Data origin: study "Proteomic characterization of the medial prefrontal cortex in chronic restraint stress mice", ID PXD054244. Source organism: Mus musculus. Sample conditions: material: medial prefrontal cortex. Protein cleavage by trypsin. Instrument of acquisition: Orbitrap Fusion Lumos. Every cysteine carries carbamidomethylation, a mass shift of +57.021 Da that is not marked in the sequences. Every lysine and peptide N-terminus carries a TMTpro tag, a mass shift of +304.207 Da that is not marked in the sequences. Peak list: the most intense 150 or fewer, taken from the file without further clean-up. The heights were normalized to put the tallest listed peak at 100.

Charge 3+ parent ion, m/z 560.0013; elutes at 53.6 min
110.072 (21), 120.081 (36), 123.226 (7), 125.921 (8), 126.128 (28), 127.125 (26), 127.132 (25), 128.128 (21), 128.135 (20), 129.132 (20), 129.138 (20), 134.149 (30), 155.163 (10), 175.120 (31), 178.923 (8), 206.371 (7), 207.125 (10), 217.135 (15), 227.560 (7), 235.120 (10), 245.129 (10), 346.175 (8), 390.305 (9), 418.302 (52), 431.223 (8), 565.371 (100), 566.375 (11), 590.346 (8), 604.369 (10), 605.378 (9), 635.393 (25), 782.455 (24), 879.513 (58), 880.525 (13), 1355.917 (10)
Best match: LFPHPFTVFLR - firm
Elemental formula: C78[13C]7H125N17[15N]2O16; Calculated monoisotopic mass: 1676.9727 Da; Error: +5.6 ppm; Explained intensity: 84%; Cleavages seen: 6 of 10; Protein: Ifngr2 protein (Ifngr2, Q63953); Residues: 99-109; Organism: Mus musculus; Observed mass: 1676.982 Da; Order taken from the database: P3-H4, T7-L10
Matched peaks:
ion	m/z
Imm-H	110.072
Imm-F	120.081
reporter ion	126.128
reporter ion	127.125
reporter ion	127.132
reporter ion	128.128
reporter ion	128.135
reporter ion	129.132
reporter ion	129.138
reporter ion	134.149
y1	175.120
internal-PH-CO	207.125
internal-FP-CO	217.135
internal-PH	235.120
internal-FP	245.129
a1	390.305
b1	418.302
b2	565.371
b2 isotope	566.375
y5	635.393
y6	782.455
y7	879.513